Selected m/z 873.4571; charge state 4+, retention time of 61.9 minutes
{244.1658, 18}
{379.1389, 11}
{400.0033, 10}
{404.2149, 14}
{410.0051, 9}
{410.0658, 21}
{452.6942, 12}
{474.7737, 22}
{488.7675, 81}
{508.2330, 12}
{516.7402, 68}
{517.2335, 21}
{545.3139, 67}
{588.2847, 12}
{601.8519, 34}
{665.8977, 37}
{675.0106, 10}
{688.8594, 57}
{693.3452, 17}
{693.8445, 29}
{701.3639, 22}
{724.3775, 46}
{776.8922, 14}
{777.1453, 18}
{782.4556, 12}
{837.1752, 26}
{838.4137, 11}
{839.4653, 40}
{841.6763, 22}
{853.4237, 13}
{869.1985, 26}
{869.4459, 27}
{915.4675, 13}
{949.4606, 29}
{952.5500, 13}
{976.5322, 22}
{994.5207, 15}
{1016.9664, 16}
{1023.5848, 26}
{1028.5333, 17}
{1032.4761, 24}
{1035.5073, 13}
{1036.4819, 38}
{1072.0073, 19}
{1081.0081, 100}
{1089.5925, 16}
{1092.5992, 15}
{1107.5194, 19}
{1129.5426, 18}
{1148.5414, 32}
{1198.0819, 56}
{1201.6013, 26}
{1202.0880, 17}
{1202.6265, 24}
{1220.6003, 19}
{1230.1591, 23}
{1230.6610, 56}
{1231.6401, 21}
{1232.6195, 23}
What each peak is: y9 at 1032.4761; y9 2+ at 516.7402; y16 2+ at 838.4137; y21 2+ at 1081.0081; y23 2+ +LK at 1201.6013; b7 at 782.4556; b8 +G at 839.4653; b9 +H at 976.5322; b9 2+ at 488.7675; b10 2+ +I at 545.3139; b11 2+ +L at 601.8519; b12 2+ +K at 665.8977; b24 2+ at 1230.1591; y6-H2O at 693.3452; y9-NH3 2+ at 508.2330; y21-H2O 2+ at 1072.0073; prec-NH3 4+ at 869.1985; prec-NH3 4+ 13C at 869.4459; b24 2+ 13C at 1230.6610
Proposed peptide: RTSPQVLGHILKPGTTESGALSLDPSHIGDLQK with a potassium ion in place of a proton (+37.956 Da) (unlocalised) (tentative, 40%) or something unlisted (tentative, 60%)
Observed mass: 3489.799 Da

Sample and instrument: Taxonomy: Mus musculus. NP40 lysis; anti-ARAF immunoprecipitation with protein-A magnetic beads; on-bead trypsin/LysC digestion; C18 StageTip desalting; nanoLC on a 50 cm C18 column; Q Exactive HF-X, data-dependent top-20 HCD, label-free. Recorded for this sample: strain: NRAS-mutated mouse melanoma cells; material: cultured melanoma cells; medium: HAM F-12 with 10% fetal bovine serum; extract: anti-ARAF immunoprecipitation, on-bead tryptic digest. Digested with trypsin. The instrument was Q Exactive HF-X, and the fragmentation method was HCD.